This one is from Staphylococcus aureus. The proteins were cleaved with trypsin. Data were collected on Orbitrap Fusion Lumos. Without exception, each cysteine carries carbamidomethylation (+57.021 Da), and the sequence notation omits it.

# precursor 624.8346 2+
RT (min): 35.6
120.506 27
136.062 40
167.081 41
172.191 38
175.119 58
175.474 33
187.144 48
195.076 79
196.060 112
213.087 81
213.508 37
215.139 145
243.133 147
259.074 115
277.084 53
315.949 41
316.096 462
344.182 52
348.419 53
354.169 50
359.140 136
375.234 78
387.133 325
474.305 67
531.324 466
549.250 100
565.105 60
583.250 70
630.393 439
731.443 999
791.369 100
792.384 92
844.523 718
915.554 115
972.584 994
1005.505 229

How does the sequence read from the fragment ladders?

In neutral form, the 2+ precursor at m/z 624.8346 has a mass of 1247.655 Da.

From the C-terminus, the y series, with water plus one proton (19.018) as its origin:
y1 175.119: +156.101 = R
y3 375.234: +200.115 = a gap that may be L/I + S, or T + V (this step gives no order)
y4 474.305: +99.071 = V
y5 531.324: +57.019 = G
y6 630.393: +99.069 = V
y7 731.443: +101.050 = T
y8 844.523: +113.080 = L/I
y9 915.554: +71.031 = A
y10 972.584: +57.030 = G
The gap from the last y ion to the whole peptide (MH+) is 276.08, which corresponds to a gap that may be E + M(+15.99) (this step gives no order)

Putting the steps together: [gap 276.08]GALTVGV[gap 200.115]R. This is not a full sequence. Mass does not tell L from I, so L stands for either.

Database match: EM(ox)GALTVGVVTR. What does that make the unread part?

276.08: EM(ox), 276.078 by calculation
200.115: VT, 200.116 by calculation
Total: 1247.654 Da calculated, 1247.655 Da from the precursor.

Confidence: 99%
Labelled peaks: 731.443 y7; 972.584 y10; 844.523 y8; 531.324 y5; 316.096 b3-H2O; 630.393 y6; 387.133 b4-H2O; 215.139 LT internal; 915.554 y9; 259.074 b2-H2O; 213.087 b2-CH4SO; 375.234 y3; 474.305 y4; 175.119 y1; 277.084 b2; 187.144 LT-CO internal